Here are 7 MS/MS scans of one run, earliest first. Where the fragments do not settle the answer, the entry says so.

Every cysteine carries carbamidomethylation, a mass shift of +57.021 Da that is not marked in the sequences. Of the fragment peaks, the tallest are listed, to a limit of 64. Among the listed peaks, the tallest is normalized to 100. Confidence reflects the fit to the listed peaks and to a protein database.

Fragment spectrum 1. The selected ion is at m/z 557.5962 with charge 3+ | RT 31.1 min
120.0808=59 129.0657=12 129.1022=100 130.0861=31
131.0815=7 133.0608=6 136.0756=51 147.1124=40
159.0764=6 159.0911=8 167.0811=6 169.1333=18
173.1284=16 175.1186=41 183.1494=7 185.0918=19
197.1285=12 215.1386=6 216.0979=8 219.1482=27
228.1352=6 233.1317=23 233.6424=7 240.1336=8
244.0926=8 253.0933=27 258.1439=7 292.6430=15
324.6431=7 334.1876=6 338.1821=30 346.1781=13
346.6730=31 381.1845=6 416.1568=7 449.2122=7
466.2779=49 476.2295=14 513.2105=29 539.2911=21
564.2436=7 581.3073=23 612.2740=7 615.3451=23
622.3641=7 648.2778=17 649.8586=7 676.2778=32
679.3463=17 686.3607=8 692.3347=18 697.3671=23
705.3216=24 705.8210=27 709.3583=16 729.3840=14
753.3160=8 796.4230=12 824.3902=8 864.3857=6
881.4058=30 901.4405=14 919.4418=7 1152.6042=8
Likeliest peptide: M[Oxidation]LHDYIGDQDYRK isolated at M+1 [very high, 99%]
Theoretical neutral mass: 1668.7566 Da; Share of listed intensity explained: 53%
Peak assignments:
120.0808=59[unknown] 129.0657=12[unknown] 129.1022=100[y1-H2O] 130.0861=31[y1-NH3]
131.0815=7[unknown] 133.0608=6[unknown] 136.0756=51[imm Y] 147.1124=40[y1]
159.0764=6[unknown] 159.0911=8[unknown] 167.0811=6[unknown] 169.1333=18[unknown]
173.1284=16[unknown] 175.1186=41[unknown] 183.1494=7[unknown] 185.0918=19[unknown]
197.1285=12[b2-CH4SO] 215.1386=6[unknown] 216.0979=8[unknown] 219.1482=27[unknown]
228.1352=6[unknown] 233.1317=23[a2] 233.6424=7[y3 2+] 240.1336=8[unknown]
244.0926=8[unknown] 253.0933=27[unknown] 258.1439=7[unknown] 292.6430=15[unknown]
324.6431=7[unknown] 334.1876=6[b3-CH4SO] 338.1821=30[unknown] 346.1781=13[y5-H2O 2+]
346.6730=31[y5-NH3 2+] 381.1845=6[unknown] 416.1568=7[int. HDY] 449.2122=7[b4-CH4SO]
466.2779=49[y3] 476.2295=14[unknown] 513.2105=29[b4] 539.2911=21[unknown]
564.2436=7[unknown] 581.3073=23[y4] 612.2740=7[b5-CH4SO] 615.3451=23[unknown]
622.3641=7[unknown] 648.2778=17[a5] 649.8586=7[unknown] 676.2778=32[b5]
679.3463=17[unknown] 686.3607=8[unknown] 692.3347=18[y5-NH3] 697.3671=23[unknown]
705.3216=24[y11 2+] 705.8210=27[y11 2+ isotope] 709.3583=16[y5] 729.3840=14[unknown]
753.3160=8[b12-H2O 2+] 796.4230=12[unknown] 824.3902=8[y6] 864.3857=6[y7-NH3]
881.4058=30[y7] 901.4405=14[unknown] 919.4418=7[unknown] 1152.6042=8[unknown]

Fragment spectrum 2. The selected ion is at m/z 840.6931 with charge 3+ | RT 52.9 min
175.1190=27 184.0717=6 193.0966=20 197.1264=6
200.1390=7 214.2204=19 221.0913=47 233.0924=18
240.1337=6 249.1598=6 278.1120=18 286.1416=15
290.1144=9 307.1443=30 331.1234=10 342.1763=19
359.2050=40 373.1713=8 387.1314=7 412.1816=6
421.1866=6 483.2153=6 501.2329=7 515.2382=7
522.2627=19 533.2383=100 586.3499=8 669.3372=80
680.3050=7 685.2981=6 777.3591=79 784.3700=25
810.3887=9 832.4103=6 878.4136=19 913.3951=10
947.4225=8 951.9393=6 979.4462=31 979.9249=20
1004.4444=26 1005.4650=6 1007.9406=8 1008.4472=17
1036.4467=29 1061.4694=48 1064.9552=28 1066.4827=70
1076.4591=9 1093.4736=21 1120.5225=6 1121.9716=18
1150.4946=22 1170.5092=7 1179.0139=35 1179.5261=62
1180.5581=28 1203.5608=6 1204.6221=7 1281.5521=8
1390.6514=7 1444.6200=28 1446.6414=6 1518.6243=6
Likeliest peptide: unassigned

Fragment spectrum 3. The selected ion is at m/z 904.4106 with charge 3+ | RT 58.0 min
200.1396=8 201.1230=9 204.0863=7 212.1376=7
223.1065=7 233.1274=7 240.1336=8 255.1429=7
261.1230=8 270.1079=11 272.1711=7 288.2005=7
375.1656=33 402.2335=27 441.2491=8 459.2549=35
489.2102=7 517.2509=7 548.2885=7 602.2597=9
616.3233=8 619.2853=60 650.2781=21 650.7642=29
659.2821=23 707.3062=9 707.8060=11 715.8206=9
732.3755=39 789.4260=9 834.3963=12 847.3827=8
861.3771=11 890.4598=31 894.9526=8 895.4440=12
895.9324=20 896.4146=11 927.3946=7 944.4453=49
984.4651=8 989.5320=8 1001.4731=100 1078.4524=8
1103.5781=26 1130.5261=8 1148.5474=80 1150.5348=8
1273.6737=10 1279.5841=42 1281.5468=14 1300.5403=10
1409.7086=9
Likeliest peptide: QKEM[Oxidation]HGESPYNIMFGPDICGPGTK isolated at M+2 [moderate, 80%] or QKEMHGESP[Oxidation]YNIMFGPDICGPGTK isolated at M+2 [very low, 5%]
Peak assignments, taking the likeliest candidate:
200.1396=8[unknown] 201.1230=9[unknown] 204.0863=7[unknown] 212.1376=7[unknown]
223.1065=7[unknown] 233.1274=7[int. PY-CO] 240.1336=8[b2-NH3] 255.1429=7[unknown]
261.1230=8[int. PY] 270.1079=11[int. GPD] 272.1711=7[unknown] 288.2005=7[unknown]
375.1656=33[int. PYN] 402.2335=27[y4] 441.2491=8[y5-H2O] 459.2549=35[y5]
489.2102=7[unknown] 517.2509=7[unknown] 548.2885=7[unknown] 602.2597=9[b10 2+]
616.3233=8[unknown] 619.2853=60[y6] 650.2781=21[b11-H2O 2+] 650.7642=29[b11-NH3 2+]
659.2821=23[b11 2+] 707.3062=9[b12-NH3 2+] 707.8060=11[b12-NH3 2+ isotope] 715.8206=9[b12 2+]
732.3755=39[y7] 789.4260=9[unknown] 834.3963=12[unknown] 847.3827=8[y8]
861.3771=11[unknown] 890.4598=31[unknown] 894.9526=8[unknown] 895.4440=12[unknown]
895.9324=20[unknown] 896.4146=11[unknown] 927.3946=7[unknown] 944.4453=49[y9]
984.4651=8[unknown] 989.5320=8[unknown] 1001.4731=100[y10] 1078.4524=8[unknown]
1103.5781=26[unknown] 1130.5261=8[y11-H2O] 1148.5474=80[y11] 1150.5348=8[unknown]
1273.6737=10[unknown] 1279.5841=42[y12] 1281.5468=14[unknown] 1300.5403=10[b11-NH3]
1409.7086=9[unknown]

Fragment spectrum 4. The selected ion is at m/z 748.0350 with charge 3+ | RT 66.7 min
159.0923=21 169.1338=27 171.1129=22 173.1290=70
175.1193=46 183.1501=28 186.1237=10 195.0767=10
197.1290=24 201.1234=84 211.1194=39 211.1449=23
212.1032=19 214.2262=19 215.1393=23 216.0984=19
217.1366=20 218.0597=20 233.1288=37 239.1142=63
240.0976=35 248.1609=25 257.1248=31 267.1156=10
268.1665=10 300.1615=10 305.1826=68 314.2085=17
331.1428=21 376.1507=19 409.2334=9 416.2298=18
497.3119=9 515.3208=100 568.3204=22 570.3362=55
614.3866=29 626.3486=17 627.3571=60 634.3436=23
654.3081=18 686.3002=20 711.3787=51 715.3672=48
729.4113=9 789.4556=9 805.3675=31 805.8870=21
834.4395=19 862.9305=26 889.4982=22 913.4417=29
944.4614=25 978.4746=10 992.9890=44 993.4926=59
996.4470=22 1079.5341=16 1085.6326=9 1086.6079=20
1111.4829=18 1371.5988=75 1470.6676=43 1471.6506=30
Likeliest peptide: QQPYDAYDRVEFDVPIGTK isolated at M+1 [high, 90%]
Theoretical neutral mass: 2240.0750 Da; Share of listed intensity explained: 34%
Peak assignments:
159.0923=21[unknown] 169.1338=27[unknown] 171.1129=22[unknown] 173.1290=70[unknown]
175.1193=46[unknown] 183.1501=28[unknown] 186.1237=10[unknown] 195.0767=10[unknown]
197.1290=24[unknown] 201.1234=84[y4-NH3 2+] 211.1194=39[unknown] 211.1449=23[unknown]
212.1032=19[unknown] 214.2262=19[unknown] 215.1393=23[unknown] 216.0984=19[unknown]
217.1366=20[unknown] 218.0597=20[unknown] 233.1288=37[unknown] 239.1142=63[b2-H2O]
240.0976=35[b2-NH3] 248.1609=25[y2] 257.1248=31[b2] 267.1156=10[unknown]
268.1665=10[int. PIG] 300.1615=10[unknown] 305.1826=68[y3] 314.2085=17[unknown]
331.1428=21[unknown] 376.1507=19[int. PYD] 409.2334=9[unknown] 416.2298=18[unknown]
497.3119=9[y5-H2O] 515.3208=100[y5] 568.3204=22[unknown] 570.3362=55[unknown]
614.3866=29[y6] 626.3486=17[unknown] 627.3571=60[unknown] 634.3436=23[unknown]
654.3081=18[unknown] 686.3002=20[unknown] 711.3787=51[unknown] 715.3672=48[unknown]
729.4113=9[y7] 789.4556=9[unknown] 805.3675=31[unknown] 805.8870=21[unknown]
834.4395=19[unknown] 862.9305=26[y15 2+] 889.4982=22[unknown] 913.4417=29[unknown]
944.4614=25[y16 2+] 978.4746=10[unknown] 992.9890=44[y17 2+] 993.4926=59[y17 2+ isotope]
996.4470=22[unknown] 1079.5341=16[unknown] 1085.6326=9[unknown] 1086.6079=20[unknown]
1111.4829=18[unknown] 1371.5988=75[unknown] 1470.6676=43[unknown] 1471.6506=30[unknown]

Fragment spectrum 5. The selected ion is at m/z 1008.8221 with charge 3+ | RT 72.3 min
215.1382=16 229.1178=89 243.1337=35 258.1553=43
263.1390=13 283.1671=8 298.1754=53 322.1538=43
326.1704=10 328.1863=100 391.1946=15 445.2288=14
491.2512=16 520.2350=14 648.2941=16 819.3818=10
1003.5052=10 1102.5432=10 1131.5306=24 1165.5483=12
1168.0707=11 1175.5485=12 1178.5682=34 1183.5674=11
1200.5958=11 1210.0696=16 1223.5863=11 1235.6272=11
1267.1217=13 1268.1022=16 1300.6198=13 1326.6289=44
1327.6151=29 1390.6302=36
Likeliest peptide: DIVYIASLETLDN[Deamidated]GKPYKDSYTVDM[Oxidation]R isolated at M+1 [low, 60%]
Peak assignments:
215.1382=16[int. TL] 229.1178=89[b2] 243.1337=35[int. LE] 258.1553=43[y2-CH4SO]
263.1390=13[int. VY] 283.1671=8[unknown] 298.1754=53[unknown] 322.1538=43[y2]
326.1704=10[unknown] 328.1863=100[b3] 391.1946=15[unknown] 445.2288=14[unknown]
491.2512=16[b4] 520.2350=14[unknown] 648.2941=16[unknown] 819.3818=10[unknown]
1003.5052=10[unknown] 1102.5432=10[unknown] 1131.5306=24[y19 2+] 1165.5483=12[unknown]
1168.0707=11[unknown] 1175.5485=12[unknown] 1178.5682=34[unknown] 1183.5674=11[unknown]
1200.5958=11[unknown] 1210.0696=16[unknown] 1223.5863=11[unknown] 1235.6272=11[unknown]
1267.1217=13[unknown] 1268.1022=16[unknown] 1300.6198=13[unknown] 1326.6289=44[y11-CH4SO]
1327.6151=29[unknown] 1390.6302=36[y11]

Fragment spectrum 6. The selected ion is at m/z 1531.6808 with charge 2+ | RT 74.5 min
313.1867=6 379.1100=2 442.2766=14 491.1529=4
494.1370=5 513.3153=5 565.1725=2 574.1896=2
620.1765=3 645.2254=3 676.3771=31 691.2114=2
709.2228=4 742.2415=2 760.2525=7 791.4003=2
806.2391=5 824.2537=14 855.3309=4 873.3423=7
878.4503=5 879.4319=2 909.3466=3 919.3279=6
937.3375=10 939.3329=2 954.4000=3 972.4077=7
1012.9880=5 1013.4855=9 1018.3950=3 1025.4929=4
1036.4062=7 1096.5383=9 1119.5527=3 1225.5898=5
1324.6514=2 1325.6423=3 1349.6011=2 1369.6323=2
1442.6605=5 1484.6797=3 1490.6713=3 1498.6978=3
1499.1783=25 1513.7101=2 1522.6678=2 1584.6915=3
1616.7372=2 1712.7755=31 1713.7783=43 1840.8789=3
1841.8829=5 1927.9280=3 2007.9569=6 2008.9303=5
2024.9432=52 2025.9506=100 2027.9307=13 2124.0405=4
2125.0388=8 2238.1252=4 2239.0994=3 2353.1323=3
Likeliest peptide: SGDACM[Oxidation]ADLVPSKPMCVEAFSDYAPLGR isolated at M+2 [very high, 99%]
Theoretical neutral mass: 3059.3497 Da; Share of listed intensity explained: 82%
Peak assignments:
313.1867=6[int. PSK] 379.1100=2[int. ACM[Oxidation]] 442.2766=14[y4] 491.1529=4[b5]
494.1370=5[int. DACM[Oxidation]] 513.3153=5[y5] 565.1725=2[unknown] 574.1896=2[b6-CH4SO]
620.1765=3[b6-H2O] 645.2254=3[b7-CH4SO] 676.3771=31[y6] 691.2114=2[b7-H2O]
709.2228=4[b7] 742.2415=2[unknown] 760.2525=7[b8-CH4SO] 791.4003=2[y7]
806.2391=5[b8-H2O] 824.2537=14[b8] 855.3309=4[unknown] 873.3423=7[b9-CH4SO]
878.4503=5[y8] 879.4319=2[unknown] 909.3466=3[a9] 919.3279=6[b9-H2O]
937.3375=10[b9] 939.3329=2[unknown] 954.4000=3[unknown] 972.4077=7[b10-CH4SO]
1012.9880=5[y18 2+] 1013.4855=9[y18 2+ isotope] 1018.3950=3[b10-H2O] 1025.4929=4[y9]
1036.4062=7[b10] 1096.5383=9[y10] 1119.5527=3[unknown] 1225.5898=5[y11]
1324.6514=2[y12] 1325.6423=3[unknown] 1349.6011=2[unknown] 1369.6323=2[unknown]
1442.6605=5[unknown] 1484.6797=3[y13] 1490.6713=3[unknown] 1498.6978=3[unknown]
1499.1783=25[unknown] 1513.7101=2[unknown] 1522.6678=2[unknown] 1584.6915=3[unknown]
1616.7372=2[unknown] 1712.7755=31[y15] 1713.7783=43[y15 isotope] 1840.8789=3[y16]
1841.8829=5[y16 isotope] 1927.9280=3[y17] 2007.9569=6[y18-NH3] 2008.9303=5[unknown]
2024.9432=52[y18] 2025.9506=100[y18 isotope] 2027.9307=13[unknown] 2124.0405=4[y19]
2125.0388=8[y19 isotope] 2238.1252=4[unknown] 2239.0994=3[unknown] 2353.1323=3[unknown]

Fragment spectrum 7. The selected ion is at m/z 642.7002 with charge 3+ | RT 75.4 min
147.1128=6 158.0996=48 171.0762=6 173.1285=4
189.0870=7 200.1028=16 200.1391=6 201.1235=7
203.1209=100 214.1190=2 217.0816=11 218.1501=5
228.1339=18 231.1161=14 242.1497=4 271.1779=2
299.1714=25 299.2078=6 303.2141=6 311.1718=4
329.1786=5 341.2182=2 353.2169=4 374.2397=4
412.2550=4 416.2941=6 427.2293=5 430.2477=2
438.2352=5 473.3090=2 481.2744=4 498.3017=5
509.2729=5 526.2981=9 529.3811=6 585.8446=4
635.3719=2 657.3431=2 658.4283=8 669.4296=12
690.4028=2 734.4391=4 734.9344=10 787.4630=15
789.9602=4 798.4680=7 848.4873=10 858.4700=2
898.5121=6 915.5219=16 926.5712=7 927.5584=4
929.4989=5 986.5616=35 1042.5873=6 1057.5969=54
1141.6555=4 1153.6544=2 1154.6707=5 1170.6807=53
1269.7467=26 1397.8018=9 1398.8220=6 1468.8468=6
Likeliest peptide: TDIQ[Deamidated]SLLDIKEPVVGVAK [low, 45%] or TDIQSLLDIKEPVVGVAK isolated at M+1 [low, 45%]
Peak assignments, taking the likeliest candidate:
147.1128=6[y1] 158.0996=48[unknown] 171.0762=6[unknown] 173.1285=4[unknown]
189.0870=7[a2] 200.1028=16[unknown] 200.1391=6[y2-H2O] 201.1235=7[y2-NH3]
203.1209=100[unknown] 214.1190=2[unknown] 217.0816=11[b2] 218.1501=5[y2]
228.1339=18[unknown] 231.1161=14[unknown] 242.1497=4[unknown] 271.1779=2[unknown]
299.1714=25[unknown] 299.2078=6[y3-H2O] 303.2141=6[unknown] 311.1718=4[unknown]
329.1786=5[unknown] 341.2182=2[unknown] 353.2169=4[unknown] 374.2397=4[y4]
412.2550=4[unknown] 416.2941=6[unknown] 427.2293=5[unknown] 430.2477=2[unknown]
438.2352=5[unknown] 473.3090=2[y5] 481.2744=4[unknown] 498.3017=5[unknown]
509.2729=5[unknown] 526.2981=9[unknown] 529.3811=6[unknown] 585.8446=4[unknown]
635.3719=2[unknown] 657.3431=2[unknown] 658.4283=8[unknown] 669.4296=12[y7]
690.4028=2[unknown] 734.4391=4[y14 2+] 734.9344=10[unknown] 787.4630=15[unknown]
789.9602=4[y15-H2O 2+] 798.4680=7[y8] 848.4873=10[unknown] 858.4700=2[unknown]
898.5121=6[unknown] 915.5219=16[unknown] 926.5712=7[y9] 927.5584=4[unknown]
929.4989=5[unknown] 986.5616=35[unknown] 1042.5873=6[unknown] 1057.5969=54[unknown]
1141.6555=4[unknown] 1153.6544=2[unknown] 1154.6707=5[y11] 1170.6807=53[unknown]
1269.7467=26[unknown] 1397.8018=9[unknown] 1398.8220=6[unknown] 1468.8468=6[unknown]

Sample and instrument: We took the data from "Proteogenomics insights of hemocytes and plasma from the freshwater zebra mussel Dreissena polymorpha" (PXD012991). The analysed material came from Dreissena polymorpha. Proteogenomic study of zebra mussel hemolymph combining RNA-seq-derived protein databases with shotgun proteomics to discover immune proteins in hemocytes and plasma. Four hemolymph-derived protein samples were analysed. Digested with trypsin. Mass spectrometer used: Q Exactive.